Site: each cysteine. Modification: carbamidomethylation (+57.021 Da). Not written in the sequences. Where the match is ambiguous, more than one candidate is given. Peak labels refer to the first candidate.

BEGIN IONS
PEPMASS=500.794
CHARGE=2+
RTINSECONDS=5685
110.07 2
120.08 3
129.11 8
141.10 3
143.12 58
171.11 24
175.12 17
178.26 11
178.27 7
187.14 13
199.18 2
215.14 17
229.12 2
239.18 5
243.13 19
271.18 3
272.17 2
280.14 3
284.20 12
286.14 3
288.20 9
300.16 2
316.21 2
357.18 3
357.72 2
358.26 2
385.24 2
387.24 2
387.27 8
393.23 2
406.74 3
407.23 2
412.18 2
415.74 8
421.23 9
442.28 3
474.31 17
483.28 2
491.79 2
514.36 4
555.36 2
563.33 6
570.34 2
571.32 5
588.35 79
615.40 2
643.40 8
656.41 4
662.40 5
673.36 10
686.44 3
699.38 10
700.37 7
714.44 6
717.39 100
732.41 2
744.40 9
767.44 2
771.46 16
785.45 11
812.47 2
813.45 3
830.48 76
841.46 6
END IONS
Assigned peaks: 175.12 -> y_1; 288.20 -> y_2; 387.27 -> y_3; 474.31 -> y_4; 588.35 -> y_5; 717.39 -> y_6; 830.48 -> y_7; 415.74 -> y_7++; 171.11 -> b_2; 284.20 -> b_3; 271.18 -> y_2-NH3; 570.34 -> y_5-H2O; 571.32 -> y_5-NH3; 699.38 -> y_6-H2O; 700.37 -> y_6-NH3; 812.47 -> y_7-H2O; 813.45 -> y_7-NH3; 406.74 -> y_7-H2O++; 407.23 -> y_7-NH3++; 143.12 -> a_2; 491.79 -> p-H2O++; 215.14 -> int(LE-CO); 243.13 -> int(LE); 357.18 -> int(LEN)
Best match: GLLENSVIR, probability 0.99
Formula: C43H77N13O14; Theoretical neutral mass: 999.5713 Da; Matched intensity: 72%; Cleavages seen: 7 of 8; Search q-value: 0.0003; From protein: Histidine ammonia-lyase (hutHe1, Q2K067)
Likely also present: AAHLLGVPAGDNVIR, charge 3, m/z 501.62; its peaks: 280.14 -> b_3; 393.23 -> b_4; 563.33 -> b_6; 662.40 -> b_7; 673.36 -> y_6; 744.40 -> y_7; 841.46 -> y_8

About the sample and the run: Material from Rhizobium etli CFN 42 was analysed. Enzymatic digestion was performed using trypsin. Fragmentation by HCD; spectra measured on LTQ.